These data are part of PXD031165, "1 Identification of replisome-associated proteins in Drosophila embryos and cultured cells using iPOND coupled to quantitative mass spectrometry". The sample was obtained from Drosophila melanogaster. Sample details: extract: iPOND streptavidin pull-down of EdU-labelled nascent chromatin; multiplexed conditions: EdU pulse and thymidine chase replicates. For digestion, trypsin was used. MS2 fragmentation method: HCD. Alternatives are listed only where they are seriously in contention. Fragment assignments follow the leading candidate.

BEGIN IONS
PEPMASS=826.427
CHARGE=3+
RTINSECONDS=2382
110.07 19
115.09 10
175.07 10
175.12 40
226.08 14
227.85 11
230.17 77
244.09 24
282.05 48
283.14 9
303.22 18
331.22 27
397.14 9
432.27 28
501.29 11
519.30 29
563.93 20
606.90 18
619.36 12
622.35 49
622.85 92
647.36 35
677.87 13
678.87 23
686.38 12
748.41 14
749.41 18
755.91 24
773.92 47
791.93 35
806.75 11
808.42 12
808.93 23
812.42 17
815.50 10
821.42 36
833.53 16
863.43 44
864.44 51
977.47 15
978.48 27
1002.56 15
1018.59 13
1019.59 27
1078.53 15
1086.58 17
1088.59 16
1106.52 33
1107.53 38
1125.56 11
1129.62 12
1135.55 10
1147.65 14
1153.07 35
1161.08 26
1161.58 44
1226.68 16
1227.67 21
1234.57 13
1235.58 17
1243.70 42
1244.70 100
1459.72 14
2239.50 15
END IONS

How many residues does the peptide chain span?
Length: 18 residues.

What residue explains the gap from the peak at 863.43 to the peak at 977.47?
Gap 114.04: asparagine (N), residue mass 114.04.

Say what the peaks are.
175.12  y1 +R
1018.59  y7
1243.70  y9 +PQ
622.35  y9++
686.38  y10++ +Q
331.22  b1 +(tmt)-T
432.27  b2 +T
519.30  b3 +S
647.36  b4 +Q
748.41  b5 +T
863.43  b6 +D
977.47  b7 +N
1106.52  b8 +E
1234.57  b9 +Q
815.50  y5-NH3
1129.62  y8-NH3
1226.68  y9-NH3
677.87  y10-NH3++
501.29  b3-H2O
303.22  a1
619.36  a4
1078.53  a8
283.14  int. PQG
230.17  whole tag
1107.53  b8 M+1
1227.67  y9-NH3 M+1
1235.58  b9 M+1

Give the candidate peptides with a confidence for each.
(tmt)-TTSQTDNEQPQGETAQK(tmt)R (0.99)

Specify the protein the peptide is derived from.
LD30155p (lost, Q9VN21), residues 312 to 329.

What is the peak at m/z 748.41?
The ion b5 gives the peak at m/z 748.41; it corresponds to the first 5 residues (TTSQT), charge 1+.

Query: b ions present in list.
b1, b2, b3, b4, b5, b6, b7, b8 and b9.

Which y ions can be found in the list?
y1, y7, y9 and y10.